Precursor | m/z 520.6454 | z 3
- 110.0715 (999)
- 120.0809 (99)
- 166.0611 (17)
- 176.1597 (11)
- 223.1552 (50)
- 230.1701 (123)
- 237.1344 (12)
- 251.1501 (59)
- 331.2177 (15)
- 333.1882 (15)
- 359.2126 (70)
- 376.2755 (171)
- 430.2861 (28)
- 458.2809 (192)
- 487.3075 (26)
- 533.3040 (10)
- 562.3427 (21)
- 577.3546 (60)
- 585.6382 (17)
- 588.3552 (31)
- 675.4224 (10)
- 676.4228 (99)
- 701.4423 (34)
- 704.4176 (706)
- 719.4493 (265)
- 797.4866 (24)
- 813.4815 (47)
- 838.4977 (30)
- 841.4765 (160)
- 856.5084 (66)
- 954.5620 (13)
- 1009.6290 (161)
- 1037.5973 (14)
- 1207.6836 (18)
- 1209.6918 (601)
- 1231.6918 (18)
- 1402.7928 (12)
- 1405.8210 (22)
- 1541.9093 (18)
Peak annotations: 376.2755 is y1+ +K[TMT6plex]; 359.2126 is b1+ +[TMT6plex]-E; 458.2809 is b2+ +V; 331.2177 is a1+; 430.2861 is a2+; 577.3546 is a3+; 110.0715 is H immonium; 120.0809 is F immonium; 230.1701 is whole tag
Hits:
1. [TMT6plex]-EVFIHLTDK[TMT6plex] (85%)
Modifications: a TMT 6/10/11-plex tag on the N-terminus and a TMT 6/10/11-plex tag on K9
Precursor mass error: +1.2 ppm
Explained intensity: 40%
Cleavages seen: 3 of 8
Observed mass: 1558.914 Da

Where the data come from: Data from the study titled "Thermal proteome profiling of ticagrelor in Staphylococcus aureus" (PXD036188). Taxonomy: Staphylococcus aureus. Cells or lysate treated with ticagrelor doses, heated across a temperature range; soluble protein collected, processed by modified SP3, trypsin-digested, TMT-labelled, analysed by shotgun LC-MS/MS on a Q Exactive Orbitrap. Sample details: tmt mix: ticagrelor doses and temperatures (2D thermal proteome profiling). Enzymatic digestion was performed using trypsin. Mass spectrometer used: Q Exactive.